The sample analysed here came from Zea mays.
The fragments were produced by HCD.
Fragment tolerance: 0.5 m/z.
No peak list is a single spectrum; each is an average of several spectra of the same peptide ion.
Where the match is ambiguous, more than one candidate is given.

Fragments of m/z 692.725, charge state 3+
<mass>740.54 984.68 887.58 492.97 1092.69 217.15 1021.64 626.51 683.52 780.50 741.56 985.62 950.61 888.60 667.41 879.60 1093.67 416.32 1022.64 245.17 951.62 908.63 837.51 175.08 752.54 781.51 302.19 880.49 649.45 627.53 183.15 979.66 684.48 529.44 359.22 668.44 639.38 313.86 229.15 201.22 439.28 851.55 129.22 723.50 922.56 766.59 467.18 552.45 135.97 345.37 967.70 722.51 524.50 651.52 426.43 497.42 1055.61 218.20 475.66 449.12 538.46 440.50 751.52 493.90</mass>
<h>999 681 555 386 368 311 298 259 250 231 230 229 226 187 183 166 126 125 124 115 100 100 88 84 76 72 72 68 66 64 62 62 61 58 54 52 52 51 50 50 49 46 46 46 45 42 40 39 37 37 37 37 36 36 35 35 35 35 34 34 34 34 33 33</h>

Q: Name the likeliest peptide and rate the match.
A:
#1 LDLSTHIVAAAPFGGPIAAVR	99%

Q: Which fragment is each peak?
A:
175.08 y1
201.22 a2
229.15 b2
313.86 y6++
345.37 y3
416.32 y4
492.97 y10++
529.44 y5
626.51 y6
627.53 y6 13C
639.38 a6
667.41 b6
668.44 b6 13C
683.52 y7
684.48 y7 13C
722.51 y8-H2O
723.50 y8-NH3
740.54 y8
741.56 y8 13C
752.54 a7
780.50 b7
781.51 b7 13C
851.55 a8
879.60 b8
880.49 b8 13C
887.58 y9
888.60 y9 13C
922.56 a9
950.61 b9
984.68 y10
985.62 y10 13C
1021.64 b10
1022.64 b10 13C
1055.61 y11
1092.69 b11
1093.67 b11 13C

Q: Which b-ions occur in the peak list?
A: b2, b6, b7, b8, b9, b10 and b11.